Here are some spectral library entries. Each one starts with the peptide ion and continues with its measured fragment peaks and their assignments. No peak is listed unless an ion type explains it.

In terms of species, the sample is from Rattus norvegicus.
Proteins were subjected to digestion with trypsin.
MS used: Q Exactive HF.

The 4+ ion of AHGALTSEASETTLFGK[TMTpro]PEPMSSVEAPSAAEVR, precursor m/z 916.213
120.081;183(Imm-F) 209.103;149(b2) 305.214;292(whole tag) 337.162;107(b4) 450.246;138(b5) 637.400;387(FGK[TMTpro] internal) 716.427;114(GK[TMTpro]PE internal) 729.389;999(y7) 750.483;108(LFGK[TMTpro] internal) 767.368;240(b8)
800.426;401(y8) 838.405;336(b9) 907.426;202(b10-H2O) 925.436;160(b10) 929.469;613(y9) 1028.538;129(y10) 1036.468;165(b11-H2O) 1054.480;215(b11) 1115.570;205(y11) 1137.516;117(b12-H2O)
1202.606;247(y12) 1238.563;343(b13-H2O) 1430.694;389(y14) 1656.788;581(y16) 2006.052;442(b17) 2146.114;488(y18) 2293.180;483(y19)
Confidence: high, 99%

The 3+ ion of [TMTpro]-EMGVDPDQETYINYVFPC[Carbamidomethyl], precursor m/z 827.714
120.081;84(Imm-F) 136.076;174(Imm-Y) 179.048;260(y1) 185.092;20(DP-CO internal) 213.087;81(DP internal) 217.134;24(FP-CO internal) 228.134;33(IN internal) 230.114;55(QE-CO internal) 237.123;20(TY-CO internal) 245.128;19(FP internal)
258.108;25(QE internal) 265.118;18(TY internal) 276.102;914(y2) 328.114;22(DPD internal) 341.146;134(PDQ internal) 377.182;50(NYV internal) 391.198;59(YIN internal) 423.170;115(y3) 434.257;90(b1) 456.173;30(DPDQ internal)
470.188;58(PDQE internal) 565.298;60(b2) 571.236;19(PDQET internal) 622.319;126(b3) 693.393;59(a4) 721.388;280(b4) 734.300;17(PDQETY internal) 836.414;999(b5) 933.467;21(b6) 1030.484;19(b7-H2O)
1048.494;181(b7) 1176.552;91(b8) 1287.583;24(b9-H2O) 1305.595;147(b9) 1388.632;130(b10-H2O) 1406.644;84(b10) 1551.695;44(b11-H2O) 1569.707;32(b11) 1959.897;49(b14)
Confidence: high, 99%

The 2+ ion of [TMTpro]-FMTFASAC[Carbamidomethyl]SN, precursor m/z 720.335
120.081;898(Imm-F) 159.076;90(AS internal) 202.082;86(y2-H2O) 203.066;199(y2-NH3) 220.075;112(C[Carbamidomethyl]S-CO internal) 220.093;281(y2) 232.075;61(AC[Carbamidomethyl] internal) 248.070;173(C[Carbamidomethyl]S internal) 305.215;108(whole tag) 362.113;57(y3-H2O)
380.124;133(y3) 424.288;82(a1) 452.283;309(b1) 583.323;373(b2) 666.361;542(b3-H2O) 684.371;999(b3) 803.445;167(a4) 813.429;307(b4-H2O) 831.440;702(b4) 874.483;57(a5)
902.477;506(b5) 961.514;72(a6) 971.498;392(b6-H2O) 989.510;328(b6) 1042.536;136(b7-H2O) 1060.546;99(b7)
Confidence: high, 99%

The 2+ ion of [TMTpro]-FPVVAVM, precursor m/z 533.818
120.081;69(Imm-F) 143.118;91(VA-CO internal) 150.058;112(y1) 169.133;10(PV-CO internal) 171.113;45(VA internal) 197.128;11(PV internal) 249.127;77(y2) 305.215;48(whole tag) 424.288;60(a1) 452.283;559(b1)
549.336;279(b2) 620.409;114(a3) 648.404;999(b3) 719.478;37(a4) 747.472;368(b4) 790.517;14(a5) 818.509;238(b5)
Confidence: high, 99%

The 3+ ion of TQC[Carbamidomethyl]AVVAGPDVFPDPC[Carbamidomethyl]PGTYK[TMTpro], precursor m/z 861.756
120.081;110(Imm-F) 155.081;61(GP internal) 213.087;129(b2-NH3) 230.096;135(PC[Carbamidomethyl]-CO internal) 230.113;88(b2) 232.075;44(C[Carbamidomethyl]A internal) 256.130;58(PGT internal) 258.091;211(PC[Carbamidomethyl] internal) 270.109;66(GPD internal) 305.214;26(whole tag)
331.144;100(C[Carbamidomethyl]AV internal) 341.145;43(AGPD internal) 360.156;32(FPD internal) 369.177;24(GPDV internal) 373.118;28(b3-NH3) 390.144;48(b3) 430.211;33(C[Carbamidomethyl]AVV internal) 451.320;249(y1) 461.181;78(b4) 470.171;62(PDPC[Carbamidomethyl] internal)
532.255;30(a5) 542.236;30(b5-H2O) 560.250;98(b5) 614.383;225(y2) 659.319;55(b6) 715.432;109(y3) 730.356;36(b7) 754.442;28(y4-H2O) 772.453;150(y4) 787.377;32(b8)
851.495;147(y5-H2O) 869.505;999(y5) 999.456;26(b10) 1029.536;103(y6) 1108.579;43(y7-H2O) 1126.589;326(y7) 1241.616;37(y8) 1338.670;169(y9) 1485.738;107(y10)
Confidence: high, 99%